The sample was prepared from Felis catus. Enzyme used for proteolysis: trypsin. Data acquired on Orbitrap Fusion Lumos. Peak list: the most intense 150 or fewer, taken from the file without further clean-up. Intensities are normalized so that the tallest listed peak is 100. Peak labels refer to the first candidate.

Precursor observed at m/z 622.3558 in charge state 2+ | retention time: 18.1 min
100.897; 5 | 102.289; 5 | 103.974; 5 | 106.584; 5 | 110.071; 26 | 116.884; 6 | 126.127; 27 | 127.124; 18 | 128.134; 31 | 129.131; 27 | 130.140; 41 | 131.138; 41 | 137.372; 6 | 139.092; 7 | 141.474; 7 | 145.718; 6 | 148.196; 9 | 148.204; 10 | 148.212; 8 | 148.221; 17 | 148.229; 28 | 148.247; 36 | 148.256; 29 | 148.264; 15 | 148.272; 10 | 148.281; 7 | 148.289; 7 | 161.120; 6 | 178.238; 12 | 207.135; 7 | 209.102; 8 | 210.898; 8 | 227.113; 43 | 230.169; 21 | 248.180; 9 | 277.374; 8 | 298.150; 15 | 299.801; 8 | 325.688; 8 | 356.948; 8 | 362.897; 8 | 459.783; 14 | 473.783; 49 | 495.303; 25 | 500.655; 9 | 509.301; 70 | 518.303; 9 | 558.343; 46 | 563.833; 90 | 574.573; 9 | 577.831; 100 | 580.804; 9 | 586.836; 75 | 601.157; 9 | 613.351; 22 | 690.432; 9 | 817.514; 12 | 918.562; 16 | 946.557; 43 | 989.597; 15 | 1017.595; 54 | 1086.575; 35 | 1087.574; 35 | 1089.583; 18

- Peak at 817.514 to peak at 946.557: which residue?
  Gap of 129.043 observed, consistent with residue mass 129.043 for glutamate (E).

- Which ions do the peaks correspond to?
  y2+ +HA at 227.113, y3+ +A at 298.150, b3+ +[TMT6plex]-K[TMT6plex]ET at 817.514, b4+ +E at 946.557, b4++ at 473.783, b5+ +A at 1017.595, b5++ at 509.301, b6++ +H at 577.831, y2-H2O+ at 209.102, a4+ at 918.562, a5+ at 989.597, precursor-H2O++ at 613.351, imm H at 110.071, whole tag at 230.169, reporter ion at 126.127, reporter ion at 127.124, reporter ion at 128.134, reporter ion at 129.131, reporter ion at 130.140, reporter ion at 131.138

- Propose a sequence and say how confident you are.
  [TMT6plex]-K[TMT6plex]ETEAHA (confidence 0.90)

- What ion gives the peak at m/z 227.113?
  The peak at m/z 227.113 is the ion y2+, which here means the last 2 residues (HA), charge 1+.

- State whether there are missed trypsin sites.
  Missed after K1; count 1.